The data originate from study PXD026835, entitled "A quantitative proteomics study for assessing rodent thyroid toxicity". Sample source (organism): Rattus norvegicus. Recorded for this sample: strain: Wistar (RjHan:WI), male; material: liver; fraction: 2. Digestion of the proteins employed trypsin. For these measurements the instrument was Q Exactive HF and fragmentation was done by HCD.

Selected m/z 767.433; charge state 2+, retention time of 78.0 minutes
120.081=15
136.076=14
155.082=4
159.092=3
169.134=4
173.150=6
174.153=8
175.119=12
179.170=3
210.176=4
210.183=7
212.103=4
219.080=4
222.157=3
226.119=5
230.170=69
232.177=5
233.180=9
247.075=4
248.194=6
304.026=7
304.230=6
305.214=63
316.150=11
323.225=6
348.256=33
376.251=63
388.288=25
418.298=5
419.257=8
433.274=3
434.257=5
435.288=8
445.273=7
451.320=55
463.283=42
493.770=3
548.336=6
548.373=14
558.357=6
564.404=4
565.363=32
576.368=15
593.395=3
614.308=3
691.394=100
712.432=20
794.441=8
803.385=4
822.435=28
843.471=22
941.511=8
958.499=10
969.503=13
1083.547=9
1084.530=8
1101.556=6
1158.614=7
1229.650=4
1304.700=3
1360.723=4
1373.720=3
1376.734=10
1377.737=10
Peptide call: [+304.2071]-ASLDMFNK[+304.2071]
Estimated probability: 99%
Elemental formula: C56[13C]14H114N12[15N]4O19S; Matched intensity: 67%; Bond coverage: 7 of 7; Precursor neutral mass: 1532.851 Da; Stretches of unproven order: none
Peaks accounted for:
- b4, 691.394
- b1, 376.251
- whole tag, 305.214
- y1, 451.320
- b2, 463.283
- a1, 348.256
- y2, 565.363
- b5, 822.435
- y4, 843.471
- y3, 712.432
- b3, 576.368
- immonium F, 120.081
- a3, 548.373
- b6, 969.503
- internal SLD, 316.150
- y5, 958.499
- b7, 1083.547
- a2, 435.288
- a5, 794.441
- a6, 941.511
- b2-H2O, 445.273
- y7, 1158.614
- b3-H2O, 558.357
- y2-NH3, 548.336
- internal DM, 247.075
- internal DM-CO, 219.080